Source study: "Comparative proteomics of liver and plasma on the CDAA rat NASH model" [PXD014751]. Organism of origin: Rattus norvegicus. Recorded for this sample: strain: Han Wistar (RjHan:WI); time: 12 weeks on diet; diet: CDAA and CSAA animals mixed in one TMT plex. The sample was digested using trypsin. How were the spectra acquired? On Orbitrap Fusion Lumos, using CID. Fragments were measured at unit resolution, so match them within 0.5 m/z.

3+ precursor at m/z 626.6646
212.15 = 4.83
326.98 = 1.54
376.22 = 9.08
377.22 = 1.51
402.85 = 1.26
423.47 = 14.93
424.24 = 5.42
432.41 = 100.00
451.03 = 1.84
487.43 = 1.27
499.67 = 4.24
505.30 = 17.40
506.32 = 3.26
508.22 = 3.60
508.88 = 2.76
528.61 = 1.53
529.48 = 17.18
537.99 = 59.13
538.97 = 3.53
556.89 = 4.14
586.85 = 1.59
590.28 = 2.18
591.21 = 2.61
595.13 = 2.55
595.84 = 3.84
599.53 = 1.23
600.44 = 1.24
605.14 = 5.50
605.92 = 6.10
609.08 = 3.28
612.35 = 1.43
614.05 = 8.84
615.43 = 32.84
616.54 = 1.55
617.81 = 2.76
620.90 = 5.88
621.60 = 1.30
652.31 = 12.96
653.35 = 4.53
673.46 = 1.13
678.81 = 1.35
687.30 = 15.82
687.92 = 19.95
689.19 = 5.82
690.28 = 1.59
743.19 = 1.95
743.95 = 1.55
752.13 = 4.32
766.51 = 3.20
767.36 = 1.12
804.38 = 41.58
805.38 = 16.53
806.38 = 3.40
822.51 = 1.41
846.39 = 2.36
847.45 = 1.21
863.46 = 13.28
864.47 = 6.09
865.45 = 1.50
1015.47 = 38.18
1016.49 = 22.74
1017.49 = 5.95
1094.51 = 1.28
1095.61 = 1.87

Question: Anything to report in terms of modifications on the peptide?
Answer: Modified: yes (a TMT 6/10/11-plex tag on the N-terminus, carbamidomethylation on C3 and a TMT 6/10/11-plex tag on K12).

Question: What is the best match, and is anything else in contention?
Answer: [TMT6plex]-VTC[Carbamidomethyl]VDPNPNFEK[TMT6plex]
Conf.: 0.99

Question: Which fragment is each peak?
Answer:
432.41 → y5++
537.99 → y7++
804.38 → b5
1015.47 → b7
1016.49 → b7 isotope
505.30 → y2
529.48 → y7-NH3++
805.38 → b5 isotope
687.30 → b10++
863.46 → y5
652.31 → y3
376.22 → y1
614.05 → b9++
864.47 → y5 isotope
653.35 → y3 isotope
556.89 → b8++
508.22 → b7++
506.32 → y2 isotope
595.13 → y8++
846.39 → y5-NH3
590.28 → b3
377.22 → y1 isotope
847.45 → y5-NH3 isotope